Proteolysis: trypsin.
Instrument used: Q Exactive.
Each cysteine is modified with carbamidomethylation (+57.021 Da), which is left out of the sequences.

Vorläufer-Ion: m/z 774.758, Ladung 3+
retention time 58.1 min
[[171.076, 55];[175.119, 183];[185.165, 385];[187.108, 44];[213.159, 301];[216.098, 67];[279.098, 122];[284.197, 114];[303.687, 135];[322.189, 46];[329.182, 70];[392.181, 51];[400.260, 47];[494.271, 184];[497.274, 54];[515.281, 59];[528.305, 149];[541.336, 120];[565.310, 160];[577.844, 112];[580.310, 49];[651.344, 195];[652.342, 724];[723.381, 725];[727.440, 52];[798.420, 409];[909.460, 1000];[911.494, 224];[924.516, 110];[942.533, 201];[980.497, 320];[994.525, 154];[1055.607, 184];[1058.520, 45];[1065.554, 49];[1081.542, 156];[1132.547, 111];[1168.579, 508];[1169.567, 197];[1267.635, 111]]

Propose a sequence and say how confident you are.
VLASGLSVSQLVSTAWASAATFR, 0.99

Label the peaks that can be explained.
175.119 y1 | 322.189 y2 | 494.271 y4 | 565.310 y5 | 652.342 y6 | 723.381 y7 | 909.460 y8 | 980.497 y9 | 1081.542 y10 | 1168.579 y11 | 1267.635 y12 | 798.420 y15^2 | 213.159 b2 | 284.197 b3 | 541.336 b6 | 727.440 b8 | 942.533 b10 | 1055.607 b11 | 924.516 b10-H2O | 185.165 a2 | 187.108 int(SV) | 216.098 int(SQ) | 329.182 int(SQL)

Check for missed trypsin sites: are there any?
No, none.

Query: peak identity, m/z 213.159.
m/z 213.159 is b2: the first 2 residues (VL), charge 1+.

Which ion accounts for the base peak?
Peak m/z 909.460 -> y8: the last 8 residues (WASAATFR), charge 1+.